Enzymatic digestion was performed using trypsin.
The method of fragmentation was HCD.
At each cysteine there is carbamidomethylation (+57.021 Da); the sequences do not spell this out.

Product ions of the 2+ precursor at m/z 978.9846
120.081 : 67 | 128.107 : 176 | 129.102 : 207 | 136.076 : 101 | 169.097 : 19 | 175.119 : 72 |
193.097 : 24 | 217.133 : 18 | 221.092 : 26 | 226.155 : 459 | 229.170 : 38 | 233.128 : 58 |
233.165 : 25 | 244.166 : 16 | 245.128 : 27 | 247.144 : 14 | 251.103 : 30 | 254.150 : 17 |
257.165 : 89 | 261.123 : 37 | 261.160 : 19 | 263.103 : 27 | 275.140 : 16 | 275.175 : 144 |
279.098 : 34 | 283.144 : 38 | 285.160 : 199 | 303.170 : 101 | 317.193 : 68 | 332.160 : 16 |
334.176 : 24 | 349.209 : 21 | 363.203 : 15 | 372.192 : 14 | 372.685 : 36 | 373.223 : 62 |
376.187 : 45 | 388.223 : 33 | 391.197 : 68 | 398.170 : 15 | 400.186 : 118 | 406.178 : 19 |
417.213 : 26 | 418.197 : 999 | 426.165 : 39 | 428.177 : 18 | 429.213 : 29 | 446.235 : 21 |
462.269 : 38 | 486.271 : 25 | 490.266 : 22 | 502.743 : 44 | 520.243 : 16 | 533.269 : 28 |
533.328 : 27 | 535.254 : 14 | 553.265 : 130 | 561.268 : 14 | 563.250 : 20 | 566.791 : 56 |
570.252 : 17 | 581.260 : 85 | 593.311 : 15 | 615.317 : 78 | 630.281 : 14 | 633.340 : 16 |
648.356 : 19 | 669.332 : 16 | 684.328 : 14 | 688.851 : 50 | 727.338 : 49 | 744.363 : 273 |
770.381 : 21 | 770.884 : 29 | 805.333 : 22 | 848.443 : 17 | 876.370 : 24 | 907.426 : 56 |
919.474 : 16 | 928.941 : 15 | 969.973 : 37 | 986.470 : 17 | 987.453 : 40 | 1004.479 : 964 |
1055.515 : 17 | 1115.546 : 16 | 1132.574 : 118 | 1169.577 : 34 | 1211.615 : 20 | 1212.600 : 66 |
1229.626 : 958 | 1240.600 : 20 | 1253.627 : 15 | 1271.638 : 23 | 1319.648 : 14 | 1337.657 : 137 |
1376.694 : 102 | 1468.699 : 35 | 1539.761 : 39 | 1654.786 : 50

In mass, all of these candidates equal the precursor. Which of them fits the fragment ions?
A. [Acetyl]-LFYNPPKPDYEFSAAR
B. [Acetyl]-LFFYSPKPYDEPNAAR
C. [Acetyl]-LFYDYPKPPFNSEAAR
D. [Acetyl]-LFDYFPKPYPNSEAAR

D.

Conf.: 99%
Peak labels:
* 120.081 = imm F
* 128.107 = a_1
* 136.076 = imm Y
* 175.119 = y_1
* 217.133 = internal-FP-28
* 226.155 = internal-PK
* 233.128 = internal-PY-28
* 245.128 = internal-FP
* 251.103 = internal-DY-28
* 261.123 = internal-PY
* 263.103 = internal-FD
* 275.175 = a_2
* 279.098 = internal-DY
* 285.160 = b_2-18
* 303.170 = b_2
* 317.193 = y_3
* 373.223 = internal-FPK
* 400.186 = b_3-18
* 418.197 = b_3
* 426.165 = internal-FDY
* 428.177 = internal-PNSE
* 429.213 = y_4-17
* 446.235 = y_4
* 486.271 = internal-PKPY
* 502.743 = y_9^2
* 533.269 = y_5
* 553.265 = a_4
* 563.250 = b_4-18
* 566.791 = y_10^2
* 570.252 = internal-PNSEAA
* 581.260 = b_4
* 615.317 = y_11^2
* 630.281 = y_6-17
* 688.851 = y_12^2
* 727.338 = y_7-17
* 744.363 = y_7
* 770.381 = y_13^2
* 770.884 = y_13^2 M+1
* 907.426 = y_8
* 969.973 = precursor-18^2
* 986.470 = y_9-18
* 987.453 = y_9-17
* 1004.479 = y_9
* 1115.546 = y_10-17
* 1132.574 = y_10
* 1211.615 = y_11-18
* 1212.600 = y_11-17
* 1229.626 = y_11
* 1376.694 = y_12
* 1539.761 = y_13
* 1654.786 = y_14